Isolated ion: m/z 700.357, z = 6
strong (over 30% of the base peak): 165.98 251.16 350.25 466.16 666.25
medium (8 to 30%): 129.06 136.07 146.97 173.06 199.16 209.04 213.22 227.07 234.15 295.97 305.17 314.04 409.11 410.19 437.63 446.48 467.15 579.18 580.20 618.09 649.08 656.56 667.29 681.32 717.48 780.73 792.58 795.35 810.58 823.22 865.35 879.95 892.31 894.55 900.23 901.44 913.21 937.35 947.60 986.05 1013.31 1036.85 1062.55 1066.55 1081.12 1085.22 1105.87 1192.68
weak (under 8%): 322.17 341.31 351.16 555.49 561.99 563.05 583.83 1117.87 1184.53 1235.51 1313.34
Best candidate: IHVSDQEIQNAHASLDDNRLEELKHTLPTPESLGSFR
Confidence in the match: 0.90
Other candidates: none
PTMs: none | Formula: C180H286N54O62 | Calculated monoisotopic mass: 4196.0887 Da | Share of listed intensity explained: 41% | Bonds covered: 12 of 36 | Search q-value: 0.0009 | Precursor neutral mass: 4196.098 Da | Order not shown by the fragments: I1-H2, S4-A11, H12-D16, R19-T29, S35-R37
Annotation: 251.16 b2 | 305.17 y2-NH3 | 350.25 b3 | 351.16 b3 isotope | 409.11 y3 | 466.16 y4 | 467.15 y4 isotope | 579.18 y5 | 580.20 y5 isotope | 666.25 y6 | 667.29 y6 isotope | 795.35 y7 | 879.95 b16++ | 892.31 y8 | 937.35 b17++ | 1105.87 y19++ | 1184.53 b21-H2O++ | 1235.51 b11

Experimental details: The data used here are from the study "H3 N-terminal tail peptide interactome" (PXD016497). Organism: Xenopus laevis. Sample details: material: egg extract; extract: biotinylated H3.3 N-terminal tail peptide pull-down, streptavidin beads. The sample was digested using trypsin. Setup: Orbitrap Fusion, HCD. Fragment m/z values are accurate only to about 0.5.